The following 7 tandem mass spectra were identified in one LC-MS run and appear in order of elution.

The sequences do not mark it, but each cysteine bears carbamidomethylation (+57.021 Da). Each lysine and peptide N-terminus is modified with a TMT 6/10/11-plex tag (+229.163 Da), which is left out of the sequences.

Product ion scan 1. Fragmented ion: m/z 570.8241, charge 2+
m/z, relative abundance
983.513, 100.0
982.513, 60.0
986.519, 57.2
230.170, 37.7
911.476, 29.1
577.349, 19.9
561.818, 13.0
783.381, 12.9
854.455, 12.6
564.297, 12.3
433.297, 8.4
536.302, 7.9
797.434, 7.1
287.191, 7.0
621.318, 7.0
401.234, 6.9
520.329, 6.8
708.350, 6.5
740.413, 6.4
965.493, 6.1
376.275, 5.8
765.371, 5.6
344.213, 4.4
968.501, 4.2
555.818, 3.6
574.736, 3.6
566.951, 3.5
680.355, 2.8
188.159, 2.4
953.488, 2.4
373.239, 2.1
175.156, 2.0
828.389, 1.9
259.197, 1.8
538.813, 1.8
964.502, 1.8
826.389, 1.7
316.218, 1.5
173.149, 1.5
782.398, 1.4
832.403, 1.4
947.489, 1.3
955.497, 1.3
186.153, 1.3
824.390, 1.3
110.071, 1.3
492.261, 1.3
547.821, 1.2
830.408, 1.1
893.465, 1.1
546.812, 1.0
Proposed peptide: GGGYGSGK 0.99
Peak identities: whole tag at 230.170 | a1 at 259.197 | b1 at 287.191 | a2 at 316.218 | b2 at 344.213 | a3 at 373.239 | y1 at 376.275 | b3 at 401.234 | y2 at 433.297 | y3 at 520.329 | a4 at 536.302 | precursor-18^2 at 561.818 | b4 at 564.297 | y4 at 577.349 | b5 at 621.318 | a6 at 680.355 | b6 at 708.350 | y5 at 740.413 | b7 at 765.371 | y6 at 797.434 | y7 at 854.455

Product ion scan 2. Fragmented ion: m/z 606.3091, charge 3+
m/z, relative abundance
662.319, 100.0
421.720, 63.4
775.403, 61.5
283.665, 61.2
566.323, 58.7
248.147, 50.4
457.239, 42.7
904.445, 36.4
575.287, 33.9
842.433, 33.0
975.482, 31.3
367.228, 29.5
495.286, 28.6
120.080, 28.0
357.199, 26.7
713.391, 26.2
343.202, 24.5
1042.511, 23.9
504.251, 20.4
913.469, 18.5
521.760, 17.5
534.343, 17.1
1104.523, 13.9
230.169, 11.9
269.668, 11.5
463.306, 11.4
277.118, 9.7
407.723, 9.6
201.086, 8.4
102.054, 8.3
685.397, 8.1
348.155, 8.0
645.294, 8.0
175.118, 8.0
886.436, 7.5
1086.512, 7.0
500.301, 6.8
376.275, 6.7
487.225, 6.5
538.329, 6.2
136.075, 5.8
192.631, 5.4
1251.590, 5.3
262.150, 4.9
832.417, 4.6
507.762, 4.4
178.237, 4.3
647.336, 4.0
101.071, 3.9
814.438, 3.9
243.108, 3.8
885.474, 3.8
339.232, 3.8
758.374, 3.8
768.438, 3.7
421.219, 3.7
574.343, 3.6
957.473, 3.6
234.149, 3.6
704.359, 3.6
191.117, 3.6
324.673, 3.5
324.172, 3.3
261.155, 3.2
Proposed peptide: HQAFEAELSANQSR 0.99
Peak identities: Q immonium at 101.071 | E immonium at 102.054 | F immonium at 120.080 | y1 at 175.118 | int. EA at 201.086 | whole tag at 230.169 | int. NQ at 243.108 | b2^2 at 248.147 | y2 at 262.150 | int. FE at 277.118 | b3^2 at 283.665 | a1 at 339.232 | int. AFE at 348.155 | b4^2 at 357.199 | b1 at 367.228 | b5^2 at 421.720 | b6^2 at 457.239 | y4-17 at 487.225 | b2 at 495.286 | y4 at 504.251 | b7^2 at 521.760 | a3 at 538.329 | b3 at 566.323 | y5 at 575.287 | y6-17 at 645.294 | y6 at 662.319 | a4 at 685.397 | b4 at 713.391 | y7-17 at 758.374 | y7 at 775.403 | a5 at 814.438 | b5 at 842.433 | a6 at 885.474 | y8-18 at 886.436 | y8 at 904.445 | b6 at 913.469 | y9-18 at 957.473 | y9 at 975.482 | b7 at 1042.511 | y10-18 at 1086.512 | y10 at 1104.523 | y11 at 1251.590

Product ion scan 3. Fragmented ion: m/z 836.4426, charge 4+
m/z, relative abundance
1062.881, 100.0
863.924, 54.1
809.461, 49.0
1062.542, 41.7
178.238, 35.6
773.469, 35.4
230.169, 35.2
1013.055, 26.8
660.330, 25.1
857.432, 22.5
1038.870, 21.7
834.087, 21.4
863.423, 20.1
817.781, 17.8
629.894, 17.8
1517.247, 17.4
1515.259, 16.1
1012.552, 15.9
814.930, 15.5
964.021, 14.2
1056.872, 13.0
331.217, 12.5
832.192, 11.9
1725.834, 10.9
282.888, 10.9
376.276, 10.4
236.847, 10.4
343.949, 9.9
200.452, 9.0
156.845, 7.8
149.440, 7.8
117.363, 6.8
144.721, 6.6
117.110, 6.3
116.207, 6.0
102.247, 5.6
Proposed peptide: TVSCSEGAAARPPPDTEEGKAPSVNK 0.90
Peak identities: whole tag at 230.169 | b1 at 331.217 | y1 at 376.276 | y8^2 at 629.894 | b11^2 at 660.330 | y5 at 773.469 | y11^2 at 809.461 | precursor-17^4 at 832.192 | b21^3 at 857.432 | b15^2 at 863.423 | y14^2 at 964.021 | y15^2 at 1012.552 | y15^2 13C at 1013.055 | b15 at 1725.834

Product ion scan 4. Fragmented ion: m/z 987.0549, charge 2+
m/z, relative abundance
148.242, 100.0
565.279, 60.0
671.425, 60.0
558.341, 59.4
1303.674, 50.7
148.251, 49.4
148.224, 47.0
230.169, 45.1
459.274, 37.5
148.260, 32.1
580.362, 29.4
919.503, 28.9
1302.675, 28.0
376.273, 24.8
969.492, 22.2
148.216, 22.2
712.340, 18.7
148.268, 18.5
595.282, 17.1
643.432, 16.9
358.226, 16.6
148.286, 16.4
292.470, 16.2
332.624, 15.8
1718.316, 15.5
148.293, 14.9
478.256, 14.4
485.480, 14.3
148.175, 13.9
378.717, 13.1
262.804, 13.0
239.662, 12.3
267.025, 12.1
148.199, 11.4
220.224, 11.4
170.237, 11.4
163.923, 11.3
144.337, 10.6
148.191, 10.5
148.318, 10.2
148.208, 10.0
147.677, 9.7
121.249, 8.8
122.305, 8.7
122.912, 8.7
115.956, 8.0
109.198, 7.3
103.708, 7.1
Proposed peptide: GATVLPANTPGSTGSGK 0.90
Peak identities: whole tag at 230.169 | b2 at 358.226 | y1 at 376.273 | b3 at 459.274 | b4 at 558.341 | a5 at 643.432 | b5 at 671.425 | y8 at 919.503 | y12 at 1302.675

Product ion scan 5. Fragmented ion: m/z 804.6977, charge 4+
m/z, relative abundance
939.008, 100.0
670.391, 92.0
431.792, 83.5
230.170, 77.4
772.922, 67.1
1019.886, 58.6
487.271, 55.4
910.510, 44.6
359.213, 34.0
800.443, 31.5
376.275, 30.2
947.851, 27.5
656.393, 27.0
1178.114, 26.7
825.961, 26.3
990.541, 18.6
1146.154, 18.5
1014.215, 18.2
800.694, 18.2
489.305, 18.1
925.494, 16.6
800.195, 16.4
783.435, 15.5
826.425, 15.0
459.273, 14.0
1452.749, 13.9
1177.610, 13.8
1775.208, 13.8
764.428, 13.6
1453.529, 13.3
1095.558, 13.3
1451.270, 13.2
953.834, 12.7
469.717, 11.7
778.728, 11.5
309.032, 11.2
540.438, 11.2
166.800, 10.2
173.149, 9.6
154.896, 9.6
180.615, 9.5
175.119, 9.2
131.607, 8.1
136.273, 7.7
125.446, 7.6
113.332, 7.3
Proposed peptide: EQPQNVGKPEVACTLEDKEK 0.90
Peak identities: whole tag at 230.170 | b1 at 359.213 | y1 at 376.275 | y3^2 at 431.792 | a2 at 459.273 | b2 at 487.271 | y4^2 at 489.305 | b8^2 at 670.391 | y14^3 at 764.428 | b10^2 at 783.435 | precursor-18^4 at 800.195 | precursor-17^4 at 800.443 | precursor-17^4 13C at 800.694 | y10^2 at 825.961 | b5 at 826.425 | y18^3 at 910.510 | b6 at 925.494 | y12^2 at 939.008 | y14^2 at 1146.154 | b17^2 at 1177.610 | b17^2 13C at 1178.114

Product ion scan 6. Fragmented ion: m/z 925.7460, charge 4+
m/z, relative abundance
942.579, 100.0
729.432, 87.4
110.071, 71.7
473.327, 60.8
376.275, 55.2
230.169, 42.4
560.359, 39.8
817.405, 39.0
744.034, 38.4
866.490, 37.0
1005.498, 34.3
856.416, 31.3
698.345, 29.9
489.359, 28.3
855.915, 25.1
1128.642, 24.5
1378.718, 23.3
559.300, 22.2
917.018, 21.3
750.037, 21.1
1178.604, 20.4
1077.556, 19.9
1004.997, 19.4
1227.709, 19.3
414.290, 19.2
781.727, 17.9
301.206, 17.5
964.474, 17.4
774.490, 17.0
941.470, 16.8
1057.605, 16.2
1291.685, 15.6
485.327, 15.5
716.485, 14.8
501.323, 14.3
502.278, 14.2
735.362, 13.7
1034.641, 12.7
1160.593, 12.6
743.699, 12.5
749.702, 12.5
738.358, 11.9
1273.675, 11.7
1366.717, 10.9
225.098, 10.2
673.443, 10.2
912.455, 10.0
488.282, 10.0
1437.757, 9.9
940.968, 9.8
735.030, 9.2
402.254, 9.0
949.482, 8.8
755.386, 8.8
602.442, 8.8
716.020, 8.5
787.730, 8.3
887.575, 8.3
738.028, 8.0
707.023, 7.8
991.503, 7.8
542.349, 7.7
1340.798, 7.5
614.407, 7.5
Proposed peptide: TAVIDHHNYDISDLGQHTLIVADPENLLK 0.98
Peak identities: H immonium at 110.071 | whole tag at 230.169 | y1 at 376.275 | b2 at 402.254 | a3 at 473.327 | y2 at 489.359 | b3 at 501.323 | b7^2 at 502.278 | b8^2 at 559.300 | y3 at 602.442 | b4 at 614.407 | b10^2 at 698.345 | b17^3 at 716.020 | y4 at 716.485 | b5 at 729.432 | b18^3 at 749.702 | b18^3 13C at 750.037 | b13^2 at 855.915 | b13^2 13C at 856.416 | b6 at 866.490 | b14^2 at 912.455 | b15^2 at 940.968 | b15^2 13C at 941.470 | y6 at 942.579 | b16^2 at 1004.997 | b16^2 13C at 1005.498 | y7 at 1057.605 | y8 at 1128.642 | y9 at 1227.709 | y10 at 1340.798

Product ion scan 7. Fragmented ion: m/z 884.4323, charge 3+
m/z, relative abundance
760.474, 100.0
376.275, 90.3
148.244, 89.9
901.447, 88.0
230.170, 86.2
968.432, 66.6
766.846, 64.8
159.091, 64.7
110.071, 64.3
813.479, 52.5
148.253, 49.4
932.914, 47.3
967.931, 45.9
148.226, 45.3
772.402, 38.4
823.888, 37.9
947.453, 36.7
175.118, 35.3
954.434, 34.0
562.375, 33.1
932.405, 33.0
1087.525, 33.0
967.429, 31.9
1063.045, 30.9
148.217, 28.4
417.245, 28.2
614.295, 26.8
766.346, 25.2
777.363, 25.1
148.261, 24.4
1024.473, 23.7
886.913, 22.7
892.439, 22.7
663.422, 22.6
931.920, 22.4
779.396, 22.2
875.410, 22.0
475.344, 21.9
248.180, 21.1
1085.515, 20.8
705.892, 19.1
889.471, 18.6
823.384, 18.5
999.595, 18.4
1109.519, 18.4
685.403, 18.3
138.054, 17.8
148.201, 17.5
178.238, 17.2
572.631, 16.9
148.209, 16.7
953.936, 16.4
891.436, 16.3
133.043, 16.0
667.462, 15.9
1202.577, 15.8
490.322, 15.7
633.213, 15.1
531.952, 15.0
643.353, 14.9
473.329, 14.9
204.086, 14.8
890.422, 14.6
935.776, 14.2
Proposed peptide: QADVEEWTSWDEDAPTSVK 0.99
Peak identities: W immonium at 159.091 | whole tag at 230.170 | y1 at 376.275 | y2 at 475.344 | y3 at 562.375 | y4 at 663.422 | y5 at 760.474 | b5 at 772.402 | b6 at 901.447 | b7 at 1087.525

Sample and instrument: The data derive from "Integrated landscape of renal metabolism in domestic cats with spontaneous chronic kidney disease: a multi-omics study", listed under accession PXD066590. The sample under study is from Felis catus. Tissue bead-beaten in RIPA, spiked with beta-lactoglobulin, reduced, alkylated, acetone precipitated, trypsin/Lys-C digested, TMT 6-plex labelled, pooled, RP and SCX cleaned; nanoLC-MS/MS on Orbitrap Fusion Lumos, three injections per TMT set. Sample details: material: kidney cortex. Enzyme: trypsin. The mass spectrometer used for acquisition was Orbitrap Fusion Lumos.